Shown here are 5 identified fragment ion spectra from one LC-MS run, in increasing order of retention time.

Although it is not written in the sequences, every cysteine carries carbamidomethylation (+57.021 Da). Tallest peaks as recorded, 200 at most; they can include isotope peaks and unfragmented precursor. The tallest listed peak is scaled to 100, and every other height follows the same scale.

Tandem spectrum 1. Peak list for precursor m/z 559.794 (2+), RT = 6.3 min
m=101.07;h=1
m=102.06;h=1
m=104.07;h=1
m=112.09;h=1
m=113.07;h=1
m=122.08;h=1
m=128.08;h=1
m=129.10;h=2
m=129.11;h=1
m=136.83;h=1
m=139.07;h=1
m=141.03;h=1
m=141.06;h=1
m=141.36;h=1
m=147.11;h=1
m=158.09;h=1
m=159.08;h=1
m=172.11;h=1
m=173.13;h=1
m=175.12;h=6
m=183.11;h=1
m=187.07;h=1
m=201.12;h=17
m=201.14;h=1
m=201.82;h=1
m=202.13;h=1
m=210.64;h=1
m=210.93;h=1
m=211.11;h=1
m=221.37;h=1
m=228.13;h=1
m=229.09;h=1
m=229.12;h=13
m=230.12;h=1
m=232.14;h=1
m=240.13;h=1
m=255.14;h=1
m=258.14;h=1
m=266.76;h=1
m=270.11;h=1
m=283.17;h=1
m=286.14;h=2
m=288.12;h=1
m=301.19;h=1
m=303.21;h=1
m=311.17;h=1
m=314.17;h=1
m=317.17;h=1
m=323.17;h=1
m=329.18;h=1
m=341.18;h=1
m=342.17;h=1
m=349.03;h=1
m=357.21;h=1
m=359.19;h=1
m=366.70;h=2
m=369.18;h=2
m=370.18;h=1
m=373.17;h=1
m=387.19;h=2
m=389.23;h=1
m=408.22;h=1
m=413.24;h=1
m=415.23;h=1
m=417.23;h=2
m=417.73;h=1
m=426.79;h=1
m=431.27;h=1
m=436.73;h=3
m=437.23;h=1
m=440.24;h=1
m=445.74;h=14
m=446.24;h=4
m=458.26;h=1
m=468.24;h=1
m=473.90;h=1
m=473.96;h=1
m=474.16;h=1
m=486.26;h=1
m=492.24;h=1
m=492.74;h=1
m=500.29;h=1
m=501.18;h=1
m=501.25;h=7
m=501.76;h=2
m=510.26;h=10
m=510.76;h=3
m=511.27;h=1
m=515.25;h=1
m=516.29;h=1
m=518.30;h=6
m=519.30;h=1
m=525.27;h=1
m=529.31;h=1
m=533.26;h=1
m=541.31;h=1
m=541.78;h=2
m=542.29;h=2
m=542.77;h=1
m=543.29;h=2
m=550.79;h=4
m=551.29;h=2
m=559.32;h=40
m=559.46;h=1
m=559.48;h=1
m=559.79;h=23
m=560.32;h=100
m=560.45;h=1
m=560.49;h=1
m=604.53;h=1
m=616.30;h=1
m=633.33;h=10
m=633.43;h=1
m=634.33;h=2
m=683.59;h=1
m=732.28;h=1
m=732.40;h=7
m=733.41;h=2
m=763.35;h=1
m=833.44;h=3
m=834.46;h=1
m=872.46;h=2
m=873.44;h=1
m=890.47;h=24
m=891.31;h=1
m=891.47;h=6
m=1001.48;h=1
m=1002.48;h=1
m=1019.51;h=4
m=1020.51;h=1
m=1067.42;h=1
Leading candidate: VEGTVDSQKR [confident, 99%]
Monoisotopic mass: 1117.5728 Da; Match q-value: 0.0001; Precursor neutral mass: 1117.573 Da
Peak annotations: y8 (890.47), prec²⁺ (559.79), a2 (201.12), y8²⁺ (445.74), b2 (229.12), y9²⁺ (510.26), y5 (633.33), y9-H2O²⁺ (501.25), y6 (732.40), y8 13C (891.47), y1 (175.12), y4 (518.30), y9 (1019.51), prec-H2O²⁺ (550.79), y8²⁺ 13C (446.24), y9²⁺ 13C (510.76), y7 (833.44), y8-H2O²⁺ (436.73), y9-H2O²⁺ 13C (501.76), b3 (286.14), y6 13C (733.41), b4-H2O (369.18), b4 (387.19), prec-H2O²⁺ 13C (551.29), y7²⁺ (417.23), y5 13C (634.33), y8-H2O (872.46), y6²⁺ (366.70), y8-NH3 (873.44), y9 13C (1020.51), imm E (102.06), int. GT (159.08), b2 13C (230.12), y8-H2O²⁺ 13C (437.23), y1-NH3 (158.09), y7-H2O²⁺ (408.22), y2 (303.21), b5-H2O (468.24), int. EGT-H2O (270.11), y3 (431.27), a2 13C (202.13), imm R-NH3 (112.09), y4 13C (519.30), int. EGT (288.12), y5²⁺ (317.17), y5-NH3 (616.30), int. GTVD (373.17), y7²⁺ 13C (417.73), a4 (359.19), a3 (258.14), b2-H2O (211.11), imm Q (101.07), int. EG (187.07), b5 (486.26), y9²⁺ 13C2 (511.27), y4-H2O (500.29), b4-H2O 13C (370.18), a5 (458.26), int. GT-H2O (141.06)

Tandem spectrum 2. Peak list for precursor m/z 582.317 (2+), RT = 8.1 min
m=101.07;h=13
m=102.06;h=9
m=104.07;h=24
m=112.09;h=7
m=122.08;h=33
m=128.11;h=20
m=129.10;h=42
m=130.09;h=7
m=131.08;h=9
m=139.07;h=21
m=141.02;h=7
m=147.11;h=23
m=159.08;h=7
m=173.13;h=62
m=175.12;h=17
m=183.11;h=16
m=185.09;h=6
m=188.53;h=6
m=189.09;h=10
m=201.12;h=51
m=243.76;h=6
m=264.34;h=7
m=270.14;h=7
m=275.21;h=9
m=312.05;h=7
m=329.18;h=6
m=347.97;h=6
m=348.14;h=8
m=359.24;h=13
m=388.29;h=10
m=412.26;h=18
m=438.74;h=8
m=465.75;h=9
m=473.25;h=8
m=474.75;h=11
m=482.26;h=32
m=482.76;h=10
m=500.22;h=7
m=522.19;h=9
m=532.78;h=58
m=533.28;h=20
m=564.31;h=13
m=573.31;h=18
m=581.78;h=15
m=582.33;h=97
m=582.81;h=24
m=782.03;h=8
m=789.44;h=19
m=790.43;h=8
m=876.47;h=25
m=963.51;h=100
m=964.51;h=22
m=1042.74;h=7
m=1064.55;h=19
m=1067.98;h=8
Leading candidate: VTSSSNEALKK [confident, 99%]
Monoisotopic mass: 1162.6194 Da; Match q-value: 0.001; Protein's organism: Marchantia polymorpha; Precursor neutral mass: 1162.619 Da
Peak annotations: y9 (963.51), a2 (173.13), y10²⁺ (532.78), b2 (201.12), y1-H2O (129.10), y9²⁺ (482.26), y8 (876.47), y1 (147.11), y9 13C (964.51), y10²⁺ 13C (533.28), y10 (1064.55), y7 (789.44), prec-H2O²⁺ (573.31), b2-H2O (183.11), int. TS (189.09), y3 (388.29), y9²⁺ 13C (482.76), y2 (275.21), imm E (102.06), y9-H2O²⁺ (473.25), y8²⁺ (438.74), b3-H2O (270.14), y1-NH3 (130.09)

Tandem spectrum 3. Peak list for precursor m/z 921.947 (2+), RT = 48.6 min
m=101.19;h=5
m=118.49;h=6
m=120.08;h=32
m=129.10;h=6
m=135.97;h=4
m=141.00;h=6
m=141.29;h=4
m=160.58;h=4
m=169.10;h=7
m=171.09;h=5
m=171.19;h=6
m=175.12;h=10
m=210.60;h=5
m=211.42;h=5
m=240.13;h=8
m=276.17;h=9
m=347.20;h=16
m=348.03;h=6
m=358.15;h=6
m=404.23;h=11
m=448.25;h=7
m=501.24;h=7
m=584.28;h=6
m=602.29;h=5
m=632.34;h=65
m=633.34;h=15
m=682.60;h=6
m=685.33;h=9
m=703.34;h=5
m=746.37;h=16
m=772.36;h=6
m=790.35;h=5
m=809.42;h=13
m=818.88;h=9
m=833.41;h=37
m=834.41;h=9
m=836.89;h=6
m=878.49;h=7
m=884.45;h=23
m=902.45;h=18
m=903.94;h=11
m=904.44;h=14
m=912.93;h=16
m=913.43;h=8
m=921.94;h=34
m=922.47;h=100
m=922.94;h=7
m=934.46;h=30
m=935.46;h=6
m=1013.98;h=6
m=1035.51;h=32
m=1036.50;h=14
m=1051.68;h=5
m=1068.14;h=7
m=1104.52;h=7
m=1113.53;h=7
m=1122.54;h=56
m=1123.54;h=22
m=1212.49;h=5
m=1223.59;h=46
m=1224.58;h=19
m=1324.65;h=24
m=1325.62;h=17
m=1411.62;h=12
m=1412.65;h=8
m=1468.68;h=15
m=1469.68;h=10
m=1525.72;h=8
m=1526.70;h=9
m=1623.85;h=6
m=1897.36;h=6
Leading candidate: LGFGGSTTSTTSNPSTATR [confident, 99%]
Monoisotopic mass: 1841.8755 Da; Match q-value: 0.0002; Precursor neutral mass: 1841.879 Da
Peak annotations: y6 (632.34), y11 (1122.54), y12 (1223.59), y8 (833.41), prec²⁺ (921.94), imm F (120.08), y10 (1035.51), y9 (934.46), y13 (1324.65), y11 13C (1123.54), y3 (347.20), prec-H2O²⁺ (912.93), y7 (746.37), y6 13C (633.34), y15 (1468.68), y15 13C (1469.68), y1 (175.12), y2 (276.17), y8 13C (834.41), prec-H2O²⁺ 13C (913.43), y16 (1525.72), y4 (448.25), y11-H2O (1104.52), b6-H2O (501.24), y9 13C (935.46), y17²⁺ (836.89), b8-H2O (703.34), b7-H2O (602.29)

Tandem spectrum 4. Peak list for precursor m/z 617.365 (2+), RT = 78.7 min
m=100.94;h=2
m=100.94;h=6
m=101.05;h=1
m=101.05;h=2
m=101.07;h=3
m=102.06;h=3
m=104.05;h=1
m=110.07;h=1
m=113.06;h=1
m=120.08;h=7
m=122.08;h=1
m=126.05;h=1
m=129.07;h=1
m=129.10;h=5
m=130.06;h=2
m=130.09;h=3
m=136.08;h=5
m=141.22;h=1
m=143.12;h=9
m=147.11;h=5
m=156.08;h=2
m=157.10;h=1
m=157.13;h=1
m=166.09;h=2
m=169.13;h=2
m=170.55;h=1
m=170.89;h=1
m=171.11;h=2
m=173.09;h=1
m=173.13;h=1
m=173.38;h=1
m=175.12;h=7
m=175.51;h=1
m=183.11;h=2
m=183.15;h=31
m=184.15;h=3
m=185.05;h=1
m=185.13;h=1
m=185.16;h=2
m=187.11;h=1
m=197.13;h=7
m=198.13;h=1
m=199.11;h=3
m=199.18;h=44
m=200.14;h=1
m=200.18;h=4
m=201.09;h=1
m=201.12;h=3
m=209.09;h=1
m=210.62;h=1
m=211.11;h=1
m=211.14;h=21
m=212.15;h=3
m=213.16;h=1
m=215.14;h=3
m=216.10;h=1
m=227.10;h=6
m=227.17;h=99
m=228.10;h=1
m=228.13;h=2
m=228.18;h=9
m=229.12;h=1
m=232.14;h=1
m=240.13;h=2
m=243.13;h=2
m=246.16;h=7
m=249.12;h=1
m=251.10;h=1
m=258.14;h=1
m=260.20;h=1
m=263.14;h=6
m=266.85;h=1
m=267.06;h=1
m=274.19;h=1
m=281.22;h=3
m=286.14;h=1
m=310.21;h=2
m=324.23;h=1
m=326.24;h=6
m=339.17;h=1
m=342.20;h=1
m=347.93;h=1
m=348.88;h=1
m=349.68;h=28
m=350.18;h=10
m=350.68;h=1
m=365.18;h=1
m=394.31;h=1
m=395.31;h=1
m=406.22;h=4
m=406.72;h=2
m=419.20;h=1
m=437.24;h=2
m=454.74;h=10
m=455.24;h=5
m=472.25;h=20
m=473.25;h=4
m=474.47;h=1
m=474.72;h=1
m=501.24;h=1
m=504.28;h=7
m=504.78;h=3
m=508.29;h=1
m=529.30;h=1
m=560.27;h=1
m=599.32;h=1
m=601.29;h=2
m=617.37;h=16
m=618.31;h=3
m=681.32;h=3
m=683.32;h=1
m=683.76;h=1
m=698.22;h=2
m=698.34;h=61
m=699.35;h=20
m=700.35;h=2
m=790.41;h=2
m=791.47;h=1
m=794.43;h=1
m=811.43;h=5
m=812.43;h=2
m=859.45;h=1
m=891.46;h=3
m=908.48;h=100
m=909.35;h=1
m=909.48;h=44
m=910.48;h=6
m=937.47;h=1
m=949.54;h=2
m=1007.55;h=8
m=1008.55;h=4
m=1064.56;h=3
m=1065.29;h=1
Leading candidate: ILVPLPEPEAR [confident, 99%]
Monoisotopic mass: 1232.7129 Da; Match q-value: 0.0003; Protein's organism: Marchantia polymorpha; Precursor neutral mass: 1232.715 Da
Peak annotations: y8 (908.48), b2 (227.17), y6 (698.34), a2 (199.18), y8 13C (909.48), int. PL-CO (183.15), y6²⁺ (349.68), int. PL (211.14), y6 13C (699.35), y4 (472.25), y8²⁺ (454.74), y6²⁺ 13C (350.18), b2 13C (228.18), y9 (1007.55), y1 (175.12), int. VP (197.13), y2 (246.16), y9²⁺ (504.28), b3 (326.24), y8 13C2 (910.48), int. PE (227.10), y8²⁺ 13C (455.24), y7 (811.43), y9 13C (1008.55), y4 13C (473.25), a2 13C (200.18), y7²⁺ (406.22), y8-NH3 (891.46), int. PE-CO (199.11), int. PL-CO 13C (184.15), y9²⁺ 13C (504.78), int. PL 13C (212.15), y6-NH3 (681.32), imm E (102.06), int. VP-CO (169.13), int. LVP (310.21), y7²⁺ 13C (406.72), y5 (601.29), y6 13C2 (700.35), y7 13C (812.43), int. LV-CO (185.16), int. PLPE (437.24), int. EA (201.09), int. PE 13C (228.10), y6²⁺ 13C2 (350.68), int. EA-CO (173.09), int. LV (213.16), int. PE-H2O (209.09), int. VP 13C (198.13)

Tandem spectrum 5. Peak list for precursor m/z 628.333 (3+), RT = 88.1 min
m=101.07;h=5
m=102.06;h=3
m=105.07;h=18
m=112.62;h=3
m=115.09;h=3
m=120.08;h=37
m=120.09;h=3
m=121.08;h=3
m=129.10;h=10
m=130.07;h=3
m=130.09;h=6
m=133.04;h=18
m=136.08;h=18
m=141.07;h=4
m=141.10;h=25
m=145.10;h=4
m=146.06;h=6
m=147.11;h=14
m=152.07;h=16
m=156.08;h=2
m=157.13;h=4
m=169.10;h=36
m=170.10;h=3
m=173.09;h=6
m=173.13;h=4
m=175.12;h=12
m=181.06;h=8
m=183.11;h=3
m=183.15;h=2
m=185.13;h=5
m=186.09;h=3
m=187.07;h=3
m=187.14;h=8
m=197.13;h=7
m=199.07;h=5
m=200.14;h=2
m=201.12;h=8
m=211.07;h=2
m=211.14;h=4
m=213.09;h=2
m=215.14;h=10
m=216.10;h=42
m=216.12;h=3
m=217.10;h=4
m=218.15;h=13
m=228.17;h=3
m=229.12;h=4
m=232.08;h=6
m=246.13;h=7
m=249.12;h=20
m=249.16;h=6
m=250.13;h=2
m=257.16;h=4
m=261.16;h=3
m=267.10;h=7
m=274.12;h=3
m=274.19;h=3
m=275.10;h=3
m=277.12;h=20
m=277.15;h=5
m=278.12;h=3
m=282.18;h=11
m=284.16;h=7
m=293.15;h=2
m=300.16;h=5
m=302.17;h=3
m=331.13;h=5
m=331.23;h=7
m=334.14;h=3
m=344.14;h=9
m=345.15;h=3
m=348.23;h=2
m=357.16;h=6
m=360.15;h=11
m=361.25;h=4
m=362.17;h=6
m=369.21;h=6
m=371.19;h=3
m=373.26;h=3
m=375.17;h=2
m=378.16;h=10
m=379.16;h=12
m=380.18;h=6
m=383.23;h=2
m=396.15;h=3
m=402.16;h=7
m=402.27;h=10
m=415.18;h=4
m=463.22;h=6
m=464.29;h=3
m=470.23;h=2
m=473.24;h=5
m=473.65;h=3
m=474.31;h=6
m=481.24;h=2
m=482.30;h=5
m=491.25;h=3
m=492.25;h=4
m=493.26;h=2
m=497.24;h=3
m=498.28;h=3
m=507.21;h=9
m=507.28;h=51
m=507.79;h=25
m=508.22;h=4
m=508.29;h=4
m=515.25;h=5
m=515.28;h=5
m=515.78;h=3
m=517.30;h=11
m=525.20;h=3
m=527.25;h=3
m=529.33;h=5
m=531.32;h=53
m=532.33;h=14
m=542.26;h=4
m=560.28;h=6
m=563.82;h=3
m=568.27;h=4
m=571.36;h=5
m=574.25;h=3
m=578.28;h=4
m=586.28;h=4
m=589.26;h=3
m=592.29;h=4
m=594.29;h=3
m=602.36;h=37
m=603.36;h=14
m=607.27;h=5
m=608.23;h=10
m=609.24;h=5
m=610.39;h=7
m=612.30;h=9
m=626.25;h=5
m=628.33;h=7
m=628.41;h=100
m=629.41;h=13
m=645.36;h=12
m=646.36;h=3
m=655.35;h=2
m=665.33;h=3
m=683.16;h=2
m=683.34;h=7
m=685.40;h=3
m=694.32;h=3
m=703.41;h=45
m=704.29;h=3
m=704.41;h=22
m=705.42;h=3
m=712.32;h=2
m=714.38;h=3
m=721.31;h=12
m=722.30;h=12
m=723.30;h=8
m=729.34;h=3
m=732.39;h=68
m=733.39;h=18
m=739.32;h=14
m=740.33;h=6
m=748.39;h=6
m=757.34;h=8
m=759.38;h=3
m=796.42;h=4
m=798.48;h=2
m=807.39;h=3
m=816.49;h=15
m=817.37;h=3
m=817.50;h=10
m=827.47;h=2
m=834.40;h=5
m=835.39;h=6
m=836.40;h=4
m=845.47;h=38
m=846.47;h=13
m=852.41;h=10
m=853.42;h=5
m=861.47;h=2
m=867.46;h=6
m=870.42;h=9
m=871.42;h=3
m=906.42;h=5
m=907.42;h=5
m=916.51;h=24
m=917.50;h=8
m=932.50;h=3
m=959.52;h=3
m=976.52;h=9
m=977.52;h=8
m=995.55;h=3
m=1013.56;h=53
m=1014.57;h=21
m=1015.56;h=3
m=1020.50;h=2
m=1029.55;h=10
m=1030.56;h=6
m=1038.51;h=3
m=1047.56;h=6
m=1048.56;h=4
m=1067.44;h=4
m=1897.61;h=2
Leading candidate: FETLSYLPALSQDSLAK [confident, 99%]
Monoisotopic mass: 1881.9724 Da; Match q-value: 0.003; Protein's organism: Marchantia polymorpha; Precursor neutral mass: 1881.977 Da
Peak annotations: imm F (120.08), a2 (249.12), b2 (277.12), imm Y (136.08), y1 (147.11), y2 (218.15), b3-H2O (360.15), y1-H2O (129.10), b3 (378.16), y10 (1029.55), y2-NH3 (201.12), y3 (331.23), prec³⁺ (628.33), y7 (748.39), b5-H2O (560.28), y10 13C (1030.56), y1-NH3 (130.09), y10²⁺ (515.28), b4-H2O (473.24), imm Q (101.07), b5 (578.28), b2 13C (278.12), b4 (491.25), y10²⁺ 13C (515.78), imm E (102.06), imm F 13C (121.08), y9 (932.50), a2 13C (250.13), y2-H2O (200.14), y8 (861.47)
Probable co-eluting peptide: SQYLDDIACLTAGTVVR/3 at m/z 627.99, with y1 (175.12), b2 (216.10), y2 (274.19), y3 (373.26), b3 (379.16), y4 (474.31), b4 (492.25), y5 (531.32), y6 (602.36), b5 (607.27), y7 (703.41), y8 (816.49), b8 (906.42), y9 (976.52), y10 (1047.56)

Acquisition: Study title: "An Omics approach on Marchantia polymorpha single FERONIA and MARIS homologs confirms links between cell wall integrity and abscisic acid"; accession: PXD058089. In terms of species, the sample is from Marchantia polymorpha. enzyme=trypsin. Instrument and fragmentation method: Q Exactive Plus, HCD.